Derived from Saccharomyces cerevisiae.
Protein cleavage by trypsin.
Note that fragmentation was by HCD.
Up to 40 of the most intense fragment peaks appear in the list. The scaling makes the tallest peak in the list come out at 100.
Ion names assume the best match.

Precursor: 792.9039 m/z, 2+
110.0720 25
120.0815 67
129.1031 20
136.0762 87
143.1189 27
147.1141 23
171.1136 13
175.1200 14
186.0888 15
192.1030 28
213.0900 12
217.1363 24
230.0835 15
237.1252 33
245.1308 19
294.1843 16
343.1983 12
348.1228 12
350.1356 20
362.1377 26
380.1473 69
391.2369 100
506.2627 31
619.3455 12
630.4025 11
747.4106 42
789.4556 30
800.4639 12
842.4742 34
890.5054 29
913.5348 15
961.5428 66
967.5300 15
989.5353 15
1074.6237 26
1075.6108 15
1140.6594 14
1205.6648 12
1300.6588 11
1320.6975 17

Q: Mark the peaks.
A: 391.2369 is y3, 136.0762 is imm(Y), 380.1473 is b3, 120.0815 is imm(F), 961.5428 is y9, 237.1252 is a2, 506.2627 is y4, 789.4556 is y7, 890.5054 is y8, 143.1189 is GI-CO internal, 362.1377 is b3-H2O, 1074.6237 is y10, 217.1363 is PF-CO internal, 147.1141 is y1, 129.1031 is y1-H2O, 245.1308 is PF internal, 1320.6975 is y12, 294.1843 is y2, 171.1136 is GI internal, 619.3455 is y5, 343.1983 is LATG internal, 1205.6648 is y11, 213.0900 is DP internal, 348.1228 is TDM internal

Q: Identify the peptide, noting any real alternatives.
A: YTDMLATGIIDPFK, 0.99

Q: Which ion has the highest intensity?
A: What appears at m/z 391.2369 is y3, namely the last 3 residues (PFK), charge 1+.

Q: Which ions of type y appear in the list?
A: y1, y2, y3, y4, y5, y7, y8, y9, y10, y11 and y12.

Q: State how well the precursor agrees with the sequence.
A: The theoretical value, m/z 792.9025, yields a relative error of +1.7 ppm.